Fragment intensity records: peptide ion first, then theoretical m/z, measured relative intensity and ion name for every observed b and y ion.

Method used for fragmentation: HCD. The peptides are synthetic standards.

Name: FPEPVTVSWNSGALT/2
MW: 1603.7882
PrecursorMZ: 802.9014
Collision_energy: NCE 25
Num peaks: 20
120.066 8 y1
233.150 71 y2
245.128 5 b2
361.208 5 y4
374.171 17 b3
448.240 8 y5
562.283 5 y6
570.292 32 b5
671.340 13 b6
748.362 5 y7
770.408 85 b7
835.394 14 y8
857.440 13 b8
1035.510 6 y10
1043.520 14 b9
1157.563 15 b10
1231.632 3 y12
1244.595 8 b11
1301.616 15 b12
1372.653 100 b13

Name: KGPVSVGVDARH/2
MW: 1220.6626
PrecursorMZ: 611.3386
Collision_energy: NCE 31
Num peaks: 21
156.077 14 y1
186.124 8 b2
382.245 17 b4
383.215 100 y3
420.720 5 y8^2+
469.277 7 b5
498.242 10 y4
518.780 37 y10^2+
533.804 28 b11^2+
547.291 30 y11^2+
568.345 11 b6
597.310 7 y5
625.367 3 b7
654.332 63 y6
753.400 27 y7
839.462 65 b9
840.432 77 y8
939.501 10 y9
1036.553 12 y10
1066.600 6 b11
1093.575 47 y11

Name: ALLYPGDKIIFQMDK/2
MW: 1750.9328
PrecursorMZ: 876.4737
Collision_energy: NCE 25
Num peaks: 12
147.113 6 y1
185.128 24 b2
298.213 76 b3
393.180 6 y3
461.276 12 b4
646.339 76 y11^2+
668.307 12 y5
727.871 41 y12^2+
784.413 18 y13^2+
1022.570 12 y8
1291.672 100 y11
1454.735 12 y12

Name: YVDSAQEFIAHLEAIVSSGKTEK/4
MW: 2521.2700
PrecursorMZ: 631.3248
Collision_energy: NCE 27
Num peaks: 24
147.113 4 y1
263.139 47 b2
368.695 6 y7^2+
378.166 14 b3
418.230 7 y8^2+
510.290 4 y10^2+
562.320 6 y5
574.812 6 y11^2+
649.352 6 y6
663.021 11 y18^3+
686.700 19 y19^3+
699.883 10 y13^2+
715.711 22 y20^3+
716.032 29 b20^3+
735.402 17 y14^2+
736.384 33 y7
754.053 100 y21^3+
787.076 15 y22^3+
791.944 22 y15^2+
835.452 22 y8
865.478 25 y16^2+
929.999 21 y17^2+
994.028 18 y18^2+
1029.547 8 y19^2+

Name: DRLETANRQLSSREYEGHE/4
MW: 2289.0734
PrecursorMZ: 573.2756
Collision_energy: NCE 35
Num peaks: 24
148.060 33 y1
272.135 4 b2
285.119 11 y2
342.141 9 y3
471.183 2 y4
478.749 7 b8^2+
509.938 4 b13^3+
514.262 9 b4
542.778 4 b9^2+
547.231 4 y9^2+
552.952 7 b14^3+
559.264 2 y14^3+
592.947 9 y15^3+
599.320 4 b10^2+
603.773 2 y10^2+
607.306 2 b15^3+
615.310 4 b5
635.961 4 y16^3+
642.836 2 b11^2+
650.321 31 b16^3+
669.328 100 b17^3+
673.656 7 y17^3+
686.347 4 b6
715.014 22 b18^3+

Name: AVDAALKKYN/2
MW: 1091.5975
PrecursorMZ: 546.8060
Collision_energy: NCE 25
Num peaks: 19
133.061 22 y1
171.113 39 b2
286.140 37 b3
296.124 18 y2
357.177 19 b4
404.240 31 y7^2+
424.219 18 y3
428.214 19 b5
461.753 100 y8^2+
480.779 28 b9^2+
511.287 16 y9^2+
541.298 13 b6
552.314 30 y4
665.398 28 y5
736.435 40 y6
797.488 15 b8
807.472 22 y7
922.499 78 y8
960.551 13 b9

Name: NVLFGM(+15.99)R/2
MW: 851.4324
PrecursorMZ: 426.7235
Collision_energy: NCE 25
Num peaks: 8
175.119 2 y1
214.119 45 b2
320.168 5 y5^2+
327.203 14 b3
379.176 15 y3
526.244 49 y4
639.328 100 y5
738.397 1 y6

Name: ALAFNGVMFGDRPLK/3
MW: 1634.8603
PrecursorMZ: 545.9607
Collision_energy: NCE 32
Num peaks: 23
147.113 10 y1
185.128 100 b2
256.166 22 b3
260.197 2 y2
343.203 1 y6^2+
357.250 10 y3
416.737 6 y7^2+
482.258 16 y8^2+
513.351 22 y4
531.792 6 y9^2+
560.303 24 y10^2+
574.298 1 b6
617.324 51 y11^2+
628.378 6 y5
685.399 50 y6
690.858 45 y12^2+
726.377 95 y13^2+
782.919 3 y14^2+
832.468 58 y7
963.508 89 y8
1062.576 9 y9
1119.598 18 y10
1233.641 11 y11